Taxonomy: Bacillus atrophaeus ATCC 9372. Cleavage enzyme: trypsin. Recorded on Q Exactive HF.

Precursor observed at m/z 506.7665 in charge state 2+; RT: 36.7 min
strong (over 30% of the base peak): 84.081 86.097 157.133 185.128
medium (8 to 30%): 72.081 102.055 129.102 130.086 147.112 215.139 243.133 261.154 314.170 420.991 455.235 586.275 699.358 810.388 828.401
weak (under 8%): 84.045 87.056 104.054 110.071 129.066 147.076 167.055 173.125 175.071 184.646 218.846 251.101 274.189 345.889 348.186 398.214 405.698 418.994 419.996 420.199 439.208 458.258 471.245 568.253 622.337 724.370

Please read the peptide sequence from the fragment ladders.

The 2+ precursor at m/z 506.7665 corresponds to a neutral mass of 1011.518 Da.

The y-ion series, read from the C-terminus, with a start of 19.018 (water plus a proton):
y1 147.112: +128.094 = K
y2 261.154: +114.042 = N
y3 398.214: +137.060 = H
y4 455.235: +57.021 = G
y5 586.275: +131.040 = M
y6 699.358: +113.083 = L/I
y7 828.401: +129.043 = E
How far from the last y ion to MH+? 184.12 = maybe A + L/I; order not shown

For the b series, read from the N-terminus and start from a proton (1.007):
b2 185.128: +184.121 = maybe A + L/I; order not shown
b3 314.170: +129.042 = E

Putting the steps together: [gap 184.121]ELMGHNK. This is not a full sequence. Any L could be I.

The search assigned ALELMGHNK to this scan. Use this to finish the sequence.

184.121 = AL (calculated 184.121)
The whole peptide comes to 1011.517 Da, against 1011.518 measured.

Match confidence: confident
Identified fragments:
y1: 147.112
y2: 261.154
y3: 398.214
y4: 455.235
y5: 586.275
y6: 699.358
y7: 828.401
y8²⁺: 471.245
b2: 185.128
b3: 314.170
y1-H2O: 129.102
y1-NH3: 130.086
y7-H2O: 810.388
y7-H2O²⁺: 405.698
a2: 157.133
int(LE-CO): 215.139
int(LE): 243.133
int(LMGH): 439.208
imm E-H2O: 84.045
imm K-NH3: 84.081
imm L/I: 86.097
imm N: 87.056
imm E: 102.055
imm M: 104.054
imm H: 110.071